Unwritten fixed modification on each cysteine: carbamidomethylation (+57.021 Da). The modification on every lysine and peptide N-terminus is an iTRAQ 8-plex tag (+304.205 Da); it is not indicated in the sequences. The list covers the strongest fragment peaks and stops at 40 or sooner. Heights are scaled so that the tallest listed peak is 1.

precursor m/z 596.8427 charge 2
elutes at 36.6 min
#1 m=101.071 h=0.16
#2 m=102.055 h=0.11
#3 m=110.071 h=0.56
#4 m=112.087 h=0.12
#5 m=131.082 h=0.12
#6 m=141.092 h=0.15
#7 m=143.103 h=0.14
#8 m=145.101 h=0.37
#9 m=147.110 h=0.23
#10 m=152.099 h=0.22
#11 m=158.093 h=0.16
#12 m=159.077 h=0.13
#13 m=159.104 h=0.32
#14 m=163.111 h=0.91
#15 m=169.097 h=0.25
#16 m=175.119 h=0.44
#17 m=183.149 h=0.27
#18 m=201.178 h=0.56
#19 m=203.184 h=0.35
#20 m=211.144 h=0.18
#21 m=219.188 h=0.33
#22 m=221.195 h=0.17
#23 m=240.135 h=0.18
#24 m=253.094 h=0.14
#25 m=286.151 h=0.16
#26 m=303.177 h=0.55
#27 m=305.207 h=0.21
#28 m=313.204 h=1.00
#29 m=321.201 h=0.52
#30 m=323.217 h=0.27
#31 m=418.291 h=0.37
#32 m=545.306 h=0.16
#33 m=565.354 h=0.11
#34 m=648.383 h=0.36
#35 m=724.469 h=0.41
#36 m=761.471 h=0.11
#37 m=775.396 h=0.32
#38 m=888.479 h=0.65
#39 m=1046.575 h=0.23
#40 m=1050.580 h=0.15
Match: LTELEQR
Posterior probability: 0.95
Modified residues: only the fixed ones
Molecular formula: C44[13C]7H89N14[15N]O17
Bond coverage: 5 of 6
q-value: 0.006
Residues the ladder does not order: T2-E3
What each peak is: 175.119 -> y1, 303.177 -> y2, 545.306 -> y4, 775.396 -> y6, 418.291 -> b1, 648.383 -> b3, 761.471 -> b4, 158.093 -> y1-NH3, 286.151 -> y2-NH3, 101.071 -> Imm-Q, 102.055 -> Imm-E, 112.087 -> Imm-R-NH3

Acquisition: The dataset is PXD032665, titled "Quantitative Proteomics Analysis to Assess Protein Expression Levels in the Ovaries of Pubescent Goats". Origin (species): Capra hircus. Proteolysis was carried out with trypsin. The measurements were made on Q Exactive HF.